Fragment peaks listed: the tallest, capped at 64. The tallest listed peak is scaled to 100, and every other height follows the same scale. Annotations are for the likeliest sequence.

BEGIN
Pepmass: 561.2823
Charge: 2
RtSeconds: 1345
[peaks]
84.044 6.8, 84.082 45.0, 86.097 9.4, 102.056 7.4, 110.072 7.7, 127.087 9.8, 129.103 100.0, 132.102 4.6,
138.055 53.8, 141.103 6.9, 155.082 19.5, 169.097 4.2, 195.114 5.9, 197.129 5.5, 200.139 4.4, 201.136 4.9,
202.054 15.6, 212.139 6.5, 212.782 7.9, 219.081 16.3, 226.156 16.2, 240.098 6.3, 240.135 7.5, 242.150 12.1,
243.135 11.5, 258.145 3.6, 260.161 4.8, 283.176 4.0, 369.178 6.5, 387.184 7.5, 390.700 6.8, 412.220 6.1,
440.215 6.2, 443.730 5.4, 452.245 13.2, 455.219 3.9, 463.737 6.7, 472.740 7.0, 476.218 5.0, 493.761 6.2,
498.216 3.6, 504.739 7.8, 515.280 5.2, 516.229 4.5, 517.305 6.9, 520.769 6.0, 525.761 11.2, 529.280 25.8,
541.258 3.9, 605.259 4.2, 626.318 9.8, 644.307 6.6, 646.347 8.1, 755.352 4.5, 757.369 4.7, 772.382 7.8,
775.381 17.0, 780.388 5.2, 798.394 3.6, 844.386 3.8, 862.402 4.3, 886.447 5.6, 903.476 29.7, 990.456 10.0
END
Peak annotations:
  84.082 imm. K-NH3
  903.476 y(7)
  529.280 precursor-CH4SO 2+
  155.082 b(2)-CH4SO
  775.381 y(6)
  219.081 b(2)
  452.245 y(7) 2+
  242.150 y(2)-H2O
  243.135 y(2)-NH3
  525.761 y(8) 2+
  990.456 b(8)
  86.097 imm. L/I
  646.347 y(5)
  102.056 imm. E
  517.305 y(4)
  84.044 imm. E-H2O
  493.761 y(8)-CH4SO 2+
  412.220 b(4)-CH4SO
  886.447 y(7)-NH3
  443.730 y(7)-NH3 2+
  515.280 internal KEEK
  476.218 b(4)
  260.161 y(2)
  757.369 y(6)-H2O
  132.102 y(1)
  516.229 internal EEKE
  862.402 b(7)
  605.259 b(5)
  283.176 b(3)-CH4SO
  541.258 b(5)-CH4SO
  844.386 b(7)-H2O
Leading candidate: AM[Oxidation]KEEKEQL
How sure: 0.99
Mods: oxidation on M2 | Mass error: +5.9 ppm | Explained intensity: 47% | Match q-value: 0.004 | Protein: Structural maintenance of chromosomes protein 3 (SMC3, Q9UQE7) | Order taken from the database: K6-E7

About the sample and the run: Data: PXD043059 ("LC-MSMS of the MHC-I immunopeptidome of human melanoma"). The sample analysed here came from Homo sapiens. Sample conditions: extract: MHC class I immunoprecipitated peptides. Take into account that no protease digestion was applied to these peptides. Instrument used: orbitrap.